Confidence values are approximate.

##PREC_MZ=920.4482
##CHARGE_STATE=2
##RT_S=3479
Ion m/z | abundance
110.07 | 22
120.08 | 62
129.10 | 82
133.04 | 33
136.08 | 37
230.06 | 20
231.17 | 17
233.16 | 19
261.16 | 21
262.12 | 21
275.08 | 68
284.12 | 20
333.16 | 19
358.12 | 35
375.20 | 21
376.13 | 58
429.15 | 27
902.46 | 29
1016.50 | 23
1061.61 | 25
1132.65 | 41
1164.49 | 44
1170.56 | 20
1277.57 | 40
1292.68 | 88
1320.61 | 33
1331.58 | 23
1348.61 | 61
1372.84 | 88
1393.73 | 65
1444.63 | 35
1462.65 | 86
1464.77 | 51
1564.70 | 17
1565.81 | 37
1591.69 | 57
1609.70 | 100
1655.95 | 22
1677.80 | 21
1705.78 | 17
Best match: C[Carbamidomethyl]NTATC[Carbamidomethyl]ATQRLANFLV, confident, 99%
Mods: carbamidomethylation on C1 and carbamidomethylation on C6 | Matched intensity: 75% | Backbone bonds with an ion: 11 of 15 | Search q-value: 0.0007 | Organism: Mus musculus | Measured neutral mass: 1838.882 Da
Explained peaks: b14 at 1609.70, y11 at 1292.68, b13 at 1462.65, b2 at 275.08, y12 at 1393.73, Imm-F at 120.08, b12 at 1348.61, b3 at 376.13, b14-H2O at 1591.69, y13 at 1464.77, b10 at 1164.49, y10 at 1132.65, b11 at 1277.57, y14 at 1565.81, b13-H2O at 1444.63, b3-H2O at 358.12, a1 at 133.04, a12 at 1320.61, b4-H2O at 429.15, y9 at 1061.61, b12-NH3 at 1331.58, internal-NFL at 375.20, internal-FL at 261.16, internal-NF at 262.12, internal-FL-CO at 233.16, internal-ANF at 333.16, y2 at 231.17, b15-NH3 at 1705.78

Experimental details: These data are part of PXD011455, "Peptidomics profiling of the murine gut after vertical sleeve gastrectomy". Organism of origin: Mus musculus. Conditions of this sample: extract: 80% acetonitrile supernatant, HLB solid phase extraction, reduced and alkylated peptides. Protease treatment was omitted before the peptides were measured. For these measurements the instrument was Q Exactive.